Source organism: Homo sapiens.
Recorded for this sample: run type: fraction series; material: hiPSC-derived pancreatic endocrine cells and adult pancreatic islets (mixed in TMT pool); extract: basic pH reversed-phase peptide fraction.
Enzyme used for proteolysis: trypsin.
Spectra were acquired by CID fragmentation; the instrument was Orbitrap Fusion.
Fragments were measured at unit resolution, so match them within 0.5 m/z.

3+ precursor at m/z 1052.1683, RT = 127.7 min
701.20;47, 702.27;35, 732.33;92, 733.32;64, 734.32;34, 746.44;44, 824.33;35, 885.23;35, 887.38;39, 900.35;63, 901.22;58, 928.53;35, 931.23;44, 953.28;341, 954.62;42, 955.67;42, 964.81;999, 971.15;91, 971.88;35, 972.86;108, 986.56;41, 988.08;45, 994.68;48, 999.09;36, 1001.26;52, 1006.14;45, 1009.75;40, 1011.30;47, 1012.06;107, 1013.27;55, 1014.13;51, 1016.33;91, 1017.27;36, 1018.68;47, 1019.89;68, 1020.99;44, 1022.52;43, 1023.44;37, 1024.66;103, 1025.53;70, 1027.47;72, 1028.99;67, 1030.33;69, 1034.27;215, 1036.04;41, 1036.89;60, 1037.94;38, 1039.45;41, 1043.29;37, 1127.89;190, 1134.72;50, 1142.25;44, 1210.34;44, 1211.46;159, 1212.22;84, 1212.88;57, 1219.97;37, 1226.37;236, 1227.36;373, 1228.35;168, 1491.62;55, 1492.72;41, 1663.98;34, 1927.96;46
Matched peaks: 701.20 [y5]; 887.38 [y6 +W]; 1491.62 [y12]; 964.81 [y17^2]; 1028.99 [y19^2 +GA]; 1127.89 [y21^2 +PT]; 732.33 [b5]; 900.35 [b7 +PA]; 1226.37 [b11]; 1227.36 [b23^2]; 1492.72 [y12 M+1]
Leading candidate: (tmt)-M(ox)GQAVPAPTGAPPGGQ(deam)PDYSAAWAEYYR (confidence 0.30); alternatively (tmt)-M(ox)GQ(deam)AVPAPTGAPPGGQPDYSAAWAEYYR (confidence 0.10)
The site of the modification is ambiguous.
Precursor neutral mass: 3153.483 Da